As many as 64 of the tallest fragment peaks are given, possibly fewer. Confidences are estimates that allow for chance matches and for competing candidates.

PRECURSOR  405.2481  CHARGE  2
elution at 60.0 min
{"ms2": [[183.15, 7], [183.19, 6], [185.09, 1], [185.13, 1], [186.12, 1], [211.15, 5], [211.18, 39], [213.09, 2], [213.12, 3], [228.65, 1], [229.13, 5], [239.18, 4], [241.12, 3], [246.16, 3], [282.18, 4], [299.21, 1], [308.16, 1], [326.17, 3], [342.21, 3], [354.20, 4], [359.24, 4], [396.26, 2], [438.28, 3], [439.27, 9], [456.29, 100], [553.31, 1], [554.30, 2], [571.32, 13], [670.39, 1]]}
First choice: [Delta:H(2)C(2)]-IVDPLAR
How sure: 0.90
Mods: an acetaldehyde adduct on the N-terminus; Share of listed intensity explained: 87%; Bonds covered: 5 of 6; From protein: Inactive rhomboid protein 2 (RHBDF2, Q6PJF5); Protein positions: 186-192; Organism: Homo sapiens
Peak assignments:
mz,ion
185.09,DP-CO internal
185.13,LA internal
211.18,a2
213.09,DP internal
228.65,y4++
229.13,y2-NH3
239.18,b2
246.16,y2
282.18,PLA internal
326.17,DPL internal
342.21,y3-NH3
354.20,b3
359.24,y3
438.28,y4-H2O
439.27,y4-NH3
456.29,y4
553.31,y5-H2O
554.30,y5-NH3
571.32,y5
670.39,y6

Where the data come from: Species: Homo sapiens. Sample details: material: cells (anti-HA immunoprecipitate); genotype: HA-iRhom2 wild type; treatment: KRAS G12V expression; medium: DMEM high glucose with 10% FBS; extract: anti-HA pull-down, on-bead tryptic digest. The sample was digested using trypsin. These are HCD spectra acquired on Q Exactive.